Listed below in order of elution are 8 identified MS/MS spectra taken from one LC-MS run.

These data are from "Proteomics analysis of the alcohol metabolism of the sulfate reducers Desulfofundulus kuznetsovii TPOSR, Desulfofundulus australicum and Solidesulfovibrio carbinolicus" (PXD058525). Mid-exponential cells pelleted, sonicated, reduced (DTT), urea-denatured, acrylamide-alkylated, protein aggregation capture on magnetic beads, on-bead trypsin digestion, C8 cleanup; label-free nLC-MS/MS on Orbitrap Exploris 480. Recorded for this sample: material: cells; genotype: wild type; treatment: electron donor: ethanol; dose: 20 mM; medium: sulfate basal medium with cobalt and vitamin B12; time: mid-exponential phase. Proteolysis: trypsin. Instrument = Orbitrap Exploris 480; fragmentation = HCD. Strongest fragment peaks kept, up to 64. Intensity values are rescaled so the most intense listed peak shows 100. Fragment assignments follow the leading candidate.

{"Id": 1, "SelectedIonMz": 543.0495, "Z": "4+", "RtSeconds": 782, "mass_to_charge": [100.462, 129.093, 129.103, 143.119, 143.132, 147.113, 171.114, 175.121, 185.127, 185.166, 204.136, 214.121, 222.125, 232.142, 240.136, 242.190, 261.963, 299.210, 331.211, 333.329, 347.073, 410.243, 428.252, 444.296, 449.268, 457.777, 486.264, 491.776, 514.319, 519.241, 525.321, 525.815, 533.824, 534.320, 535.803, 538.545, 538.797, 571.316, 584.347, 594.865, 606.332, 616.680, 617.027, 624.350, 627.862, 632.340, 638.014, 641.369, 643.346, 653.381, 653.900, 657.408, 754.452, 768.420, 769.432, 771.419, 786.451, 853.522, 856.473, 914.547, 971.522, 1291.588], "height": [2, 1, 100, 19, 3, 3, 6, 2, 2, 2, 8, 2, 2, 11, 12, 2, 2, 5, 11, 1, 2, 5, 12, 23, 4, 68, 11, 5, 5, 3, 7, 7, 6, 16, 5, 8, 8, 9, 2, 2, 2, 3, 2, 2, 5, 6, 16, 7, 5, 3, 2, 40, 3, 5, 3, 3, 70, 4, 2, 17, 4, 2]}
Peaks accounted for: y(1) (147.113), y(2) (204.136), y(5) (519.241), y(6) (632.340), y(10) (971.522), y(10)²⁺ (486.264), y(11)²⁺ (535.803), y(12)²⁺ (571.316), y(13)²⁺ (627.862), y(19)³⁺ (638.014), b(15)²⁺ (769.432), y(1)-H2O (129.103), b(2)-H2O (240.136), parent-H2O⁴⁺ (538.545), parent-NH3⁴⁺ (538.797)
Ranking:
  EKPM[Oxidation]KGEVIAVGPGKLAEDGK: 0.90
Share of listed intensity explained: 33%
Bond coverage: 9 of 20
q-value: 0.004
Residues the ladder does not order: E1-K2, P3-V8, G12-K15, A17-D19
Another precursor seems to contribute: GLKENVIVGR, charge 2, m/z 542.83; its peaks: b(2) (171.114), y(1) (175.121), y(2) (232.142), b(3) (299.210), y(3) (331.211), b(4) (428.252), y(4) (444.296), b(6) (641.369), y(6) (657.408), b(7) (754.452), y(7) (786.451), b(8) (853.522), y(8) (914.547)

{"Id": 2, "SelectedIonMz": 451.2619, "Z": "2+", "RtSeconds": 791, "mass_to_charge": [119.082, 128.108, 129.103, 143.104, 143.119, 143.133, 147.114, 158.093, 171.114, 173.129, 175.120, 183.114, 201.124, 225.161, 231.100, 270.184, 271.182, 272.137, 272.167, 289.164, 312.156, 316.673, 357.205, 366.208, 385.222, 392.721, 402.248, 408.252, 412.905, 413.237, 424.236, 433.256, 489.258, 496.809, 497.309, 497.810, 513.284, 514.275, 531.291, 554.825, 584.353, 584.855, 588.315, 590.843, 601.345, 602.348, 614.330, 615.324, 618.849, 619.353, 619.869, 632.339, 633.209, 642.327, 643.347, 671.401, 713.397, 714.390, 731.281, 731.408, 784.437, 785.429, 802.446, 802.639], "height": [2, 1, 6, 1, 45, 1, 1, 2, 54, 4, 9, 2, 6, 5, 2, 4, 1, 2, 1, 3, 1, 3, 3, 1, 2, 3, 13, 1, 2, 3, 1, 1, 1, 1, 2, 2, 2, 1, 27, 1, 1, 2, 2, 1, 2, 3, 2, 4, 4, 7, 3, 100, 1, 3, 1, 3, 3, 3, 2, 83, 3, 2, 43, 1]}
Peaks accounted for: y(1) (175.120), y(2) (289.164), y(3) (402.248), y(4) (531.291), y(5) (632.339), y(5)²⁺ (316.673), y(6) (731.408), y(6)²⁺ (366.208), y(7) (802.446), b(2) (171.114), b(3) (270.184), y(1)-NH3 (158.093), y(2)-NH3 (272.137), y(3)-NH3 (385.222), y(4)-H2O (513.284), y(5)-H2O (614.330), y(6)-H2O (713.397), y(6)-H2O²⁺ (357.205), y(7)-H2O (784.437), y(7)-H2O²⁺ (392.721), a(2) (143.119), internal VT-CO (173.129), internal VT-H2O (183.114), internal VT (201.124), internal TE (231.100)
Ranking:
  VAVTELNR: 0.99
Share of listed intensity explained: 84%
Bond coverage: 7 of 7
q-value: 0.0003
Residues the ladder does not order: none

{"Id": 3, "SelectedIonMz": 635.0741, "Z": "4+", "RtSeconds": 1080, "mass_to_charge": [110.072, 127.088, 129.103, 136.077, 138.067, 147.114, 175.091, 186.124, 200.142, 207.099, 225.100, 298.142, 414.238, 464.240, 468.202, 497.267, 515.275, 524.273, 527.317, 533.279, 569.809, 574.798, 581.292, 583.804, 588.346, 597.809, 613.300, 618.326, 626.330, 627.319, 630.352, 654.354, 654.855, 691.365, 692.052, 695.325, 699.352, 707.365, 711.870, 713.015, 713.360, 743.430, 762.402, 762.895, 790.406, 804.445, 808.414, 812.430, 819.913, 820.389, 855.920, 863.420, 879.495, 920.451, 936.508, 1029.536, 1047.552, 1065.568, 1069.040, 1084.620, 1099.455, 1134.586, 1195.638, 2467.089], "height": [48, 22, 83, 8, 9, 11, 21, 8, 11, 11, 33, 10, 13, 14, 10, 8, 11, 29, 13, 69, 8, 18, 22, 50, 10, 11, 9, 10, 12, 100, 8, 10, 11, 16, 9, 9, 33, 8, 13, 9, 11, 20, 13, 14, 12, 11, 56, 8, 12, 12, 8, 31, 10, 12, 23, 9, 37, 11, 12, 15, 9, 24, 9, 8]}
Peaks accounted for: y(1) (147.114), y(5) (588.346), y(7) (879.495), y(9) (1065.568), y(9)²⁺ (533.279), y(10)²⁺ (597.809), y(11)²⁺ (654.354), y(12)²⁺ (711.870), y(13)²⁺ (762.402), y(14)²⁺ (819.913), y(15)²⁺ (863.420), b(7) (699.352), b(8) (812.430), y(1)-H2O (129.103), y(9)-H2O (1047.552), y(9)-H2O²⁺ (524.273), a(2) (175.091), internal PAE (298.142), Y immonium (136.077), y(11)²⁺ 13C (654.855)
Ranking:
  AMAKPAEISDTDIEADYKANQKK: 0.99
Share of listed intensity explained: 37%
Bond coverage: 11 of 22
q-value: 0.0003
Residues the ladder does not order: A1-E7, A15-D16, Y17-K18, A19-K22

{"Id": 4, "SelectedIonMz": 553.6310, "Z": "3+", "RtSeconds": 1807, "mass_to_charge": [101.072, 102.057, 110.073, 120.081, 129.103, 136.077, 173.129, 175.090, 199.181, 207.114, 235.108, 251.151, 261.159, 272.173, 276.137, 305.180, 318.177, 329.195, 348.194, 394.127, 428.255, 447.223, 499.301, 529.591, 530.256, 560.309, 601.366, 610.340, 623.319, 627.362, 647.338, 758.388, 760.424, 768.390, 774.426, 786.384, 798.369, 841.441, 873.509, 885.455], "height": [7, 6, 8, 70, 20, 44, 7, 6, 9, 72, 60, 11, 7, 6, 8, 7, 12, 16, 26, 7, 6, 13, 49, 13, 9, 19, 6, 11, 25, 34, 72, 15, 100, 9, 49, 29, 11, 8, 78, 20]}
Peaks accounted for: y(2) (272.173), y(3) (329.195), y(5) (499.301), y(6) (627.362), y(7) (774.426), y(8) (873.509), b(2) (251.151), b(6) (623.319), b(7) (786.384), b(8) (885.455), y(6)-NH3 (610.340), a(7) (758.388), internal FQ (276.137), Q immonium (101.072), H immonium (110.073), F immonium (120.081), Y immonium (136.077)
Ranking:
  HLTVDGYVFQGLGPR: 0.99
Share of listed intensity explained: 49%
Bond coverage: 8 of 14
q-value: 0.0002
Residues the ladder does not order: H1-L2, T3-G6, G11-L12, P14-R15
Another precursor seems to contribute: SFILSLEGNK, charge 2, m/z 554.31; its peaks: b(2) (235.108), y(2) (261.159), y(3) (318.177), b(3) (348.194), y(4) (447.223), y(5) (560.309), y(6) (647.338), y(7) (760.424)

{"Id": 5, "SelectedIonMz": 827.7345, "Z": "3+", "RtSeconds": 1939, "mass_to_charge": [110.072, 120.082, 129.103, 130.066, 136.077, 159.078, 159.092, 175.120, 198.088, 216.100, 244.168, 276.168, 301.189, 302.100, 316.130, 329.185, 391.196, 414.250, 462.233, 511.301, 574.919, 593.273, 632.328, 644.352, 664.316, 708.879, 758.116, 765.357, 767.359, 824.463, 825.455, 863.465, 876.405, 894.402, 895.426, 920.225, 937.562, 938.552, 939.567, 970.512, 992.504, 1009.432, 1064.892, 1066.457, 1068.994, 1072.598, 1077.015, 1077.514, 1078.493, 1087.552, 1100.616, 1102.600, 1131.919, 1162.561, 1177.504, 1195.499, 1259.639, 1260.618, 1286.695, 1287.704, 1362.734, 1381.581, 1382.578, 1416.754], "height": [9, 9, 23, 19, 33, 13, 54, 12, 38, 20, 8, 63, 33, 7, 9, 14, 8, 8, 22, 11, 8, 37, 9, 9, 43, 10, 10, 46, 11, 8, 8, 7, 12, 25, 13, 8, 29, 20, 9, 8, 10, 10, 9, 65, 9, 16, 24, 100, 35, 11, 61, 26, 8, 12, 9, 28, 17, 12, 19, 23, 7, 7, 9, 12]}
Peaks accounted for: y(1) (175.120), y(2) (276.168), y(3) (391.196), y(4) (462.233), y(5) (593.273), y(6) (664.316), y(7) (765.357), y(8) (894.402), y(9) (1009.432), y(10) (1066.457), y(11) (1195.499), y(12) (1381.581), y(18)²⁺ (1077.015), b(2) (159.078), b(3) (216.100), b(4) (329.185), b(8) (824.463), b(9) (937.562), b(10) (1100.616), b(11) (1286.695), y(8)-H2O (876.405), y(11)-H2O (1177.504), b(3)-H2O (198.088), a(4) (301.189), internal EGD (302.100), internal WE (316.130), Y immonium (136.077), W immonium (159.092), b(11) 13C (1287.704), y(12) 13C (1382.578)
Ranking:
  ASGLPLREIYWEGDETAMADTR: 0.99
Share of listed intensity explained: 61%
Bond coverage: 17 of 21
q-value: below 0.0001
Residues the ladder does not order: A1-S2, P5-E8

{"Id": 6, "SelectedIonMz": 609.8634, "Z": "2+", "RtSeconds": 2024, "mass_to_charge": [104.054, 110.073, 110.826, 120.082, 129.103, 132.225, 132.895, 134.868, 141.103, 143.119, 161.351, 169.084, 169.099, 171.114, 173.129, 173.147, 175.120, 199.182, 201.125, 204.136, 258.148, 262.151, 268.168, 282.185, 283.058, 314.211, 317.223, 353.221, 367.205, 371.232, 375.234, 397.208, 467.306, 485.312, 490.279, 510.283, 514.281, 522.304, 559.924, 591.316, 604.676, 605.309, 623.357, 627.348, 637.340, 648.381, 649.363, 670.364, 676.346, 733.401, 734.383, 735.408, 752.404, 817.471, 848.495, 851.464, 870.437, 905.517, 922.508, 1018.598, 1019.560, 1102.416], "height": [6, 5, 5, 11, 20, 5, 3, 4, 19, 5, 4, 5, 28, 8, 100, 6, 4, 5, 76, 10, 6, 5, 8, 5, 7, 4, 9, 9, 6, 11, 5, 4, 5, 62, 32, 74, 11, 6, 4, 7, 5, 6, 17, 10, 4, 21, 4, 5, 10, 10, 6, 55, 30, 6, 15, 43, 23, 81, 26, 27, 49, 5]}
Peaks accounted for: y(2) (204.136), y(3) (317.223), y(5) (485.312), y(6) (648.381), y(7) (735.408), y(8) (848.495), y(9) (905.517), y(10) (1018.598), b(2) (201.125), b(3) (314.211), b(4) (371.232), y(1)-H2O (129.103), b(4)-H2O (353.221), a(2) (173.129), internal PA-CO (141.103), internal LG-CO (143.119), internal PA (169.099), internal LG (171.114), internal GLS (258.148), internal PAL (282.185)
Ranking:
  SLLGLSYPALGK: 0.99
Share of listed intensity explained: 53%
Bond coverage: 8 of 11
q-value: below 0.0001
Residues the ladder does not order: S1-L2, P8-A9, G11-K12
Another precursor seems to contribute: SLPAVETFLSR, charge 2, m/z 610.34; its peaks: y(1) (175.120), y(2) (262.151), y(4) (522.304), y(5) (623.357), y(6) (752.404), y(7) (851.464), y(8) (922.508), y(9) (1019.560)

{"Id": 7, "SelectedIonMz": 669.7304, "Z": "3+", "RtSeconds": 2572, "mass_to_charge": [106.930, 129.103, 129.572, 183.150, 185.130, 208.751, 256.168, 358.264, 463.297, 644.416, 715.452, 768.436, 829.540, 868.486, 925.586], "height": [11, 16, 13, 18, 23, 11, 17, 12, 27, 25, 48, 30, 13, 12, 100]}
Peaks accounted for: y(6) (644.416), y(7) (715.452), y(9) (925.586), y(9)²⁺ (463.297), b(2) (185.130), b(3) (256.168), b(9) (768.436)
Ranking:
  IAAVADGLGVSQPIAALLATR: 0.90
Share of listed intensity explained: 72%
Bond coverage: 6 of 20
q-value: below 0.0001
Residues the ladder does not order: I1-A2, V4-G9, V10-Q12, P13-I14, A16-R21

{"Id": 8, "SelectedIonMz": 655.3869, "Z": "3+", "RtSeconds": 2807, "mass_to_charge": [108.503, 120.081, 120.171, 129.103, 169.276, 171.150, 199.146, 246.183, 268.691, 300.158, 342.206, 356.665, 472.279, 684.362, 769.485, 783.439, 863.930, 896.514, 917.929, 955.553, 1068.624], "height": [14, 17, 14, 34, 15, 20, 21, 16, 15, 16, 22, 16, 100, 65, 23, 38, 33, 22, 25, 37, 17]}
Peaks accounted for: y(2) (246.183), y(4) (472.279), y(7) (769.485), y(9) (955.553), y(10) (1068.624), b(2) (199.146), b(6) (684.362), b(7) (783.439), b(8) (896.514), y(1)-H2O (129.103), a(2) (171.150), internal LDA (300.158), internal LLD (342.206)
Ranking:
  VVEDQLVLLDAIALPEVK: 0.90
Share of listed intensity explained: 74%
Bond coverage: 8 of 17
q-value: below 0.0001
Residues the ladder does not order: E3-L6, D10-A11, I12-L14, P15-E16, V17-K18